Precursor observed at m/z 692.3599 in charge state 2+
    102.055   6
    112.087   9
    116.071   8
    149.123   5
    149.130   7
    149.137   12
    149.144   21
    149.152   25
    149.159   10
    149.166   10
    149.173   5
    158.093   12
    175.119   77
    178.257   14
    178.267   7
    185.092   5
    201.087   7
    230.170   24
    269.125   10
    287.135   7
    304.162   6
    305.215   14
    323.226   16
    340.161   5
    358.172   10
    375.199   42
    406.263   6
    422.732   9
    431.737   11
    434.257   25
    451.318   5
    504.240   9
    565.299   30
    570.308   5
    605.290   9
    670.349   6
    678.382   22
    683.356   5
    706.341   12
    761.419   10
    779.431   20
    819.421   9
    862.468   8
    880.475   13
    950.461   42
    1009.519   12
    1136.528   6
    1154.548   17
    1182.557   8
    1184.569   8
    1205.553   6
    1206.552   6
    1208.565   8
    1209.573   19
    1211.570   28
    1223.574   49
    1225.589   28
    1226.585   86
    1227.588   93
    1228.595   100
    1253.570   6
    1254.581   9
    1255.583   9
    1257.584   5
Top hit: [TMTpro]-EMLTTQ[Deamidated]AER
Probability: 0.99
Modifications: a TMTpro tag on the N-terminus and deamidation on Q6
Theoretical neutral mass: 1382.7036 Da
Explained intensity: 37%
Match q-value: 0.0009
Protein match: Myosin regulatory light chain 2, ventricular/cardiac muscle isoform (Myl2, P51667)
Organism: Mus musculus
Observed mass: 1382.705 Da
Stretches of unproven order: none
Identified fragments:
m/z 102.055: imm E
m/z 112.087: imm R-NH3
m/z 158.093: y1-NH3
m/z 175.119: y1
m/z 287.135: y2-NH3
m/z 304.162: y2
m/z 305.215: tag ion
m/z 358.172: y3-NH3
m/z 375.199: y3
m/z 406.263: a1
m/z 434.257: b1
m/z 504.240: y4
m/z 565.299: b2
m/z 605.290: y5
m/z 678.382: b3
m/z 683.356: precursor-H2O^2+
m/z 706.341: y6
m/z 761.419: b4-H2O
m/z 779.431: b4
m/z 819.421: y7
m/z 862.468: b5-H2O
m/z 880.475: b5
m/z 950.461: y8
m/z 1009.519: b6

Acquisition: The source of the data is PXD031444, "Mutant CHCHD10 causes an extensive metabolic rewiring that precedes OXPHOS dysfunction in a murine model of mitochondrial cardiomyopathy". In terms of species, the sample is from Mus musculus. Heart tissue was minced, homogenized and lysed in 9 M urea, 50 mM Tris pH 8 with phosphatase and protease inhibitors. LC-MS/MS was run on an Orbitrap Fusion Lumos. Sample details: material: heart. The enzyme used for digestion was trypsin. Which instrument and fragmentation? Orbitrap Fusion Lumos and HCD.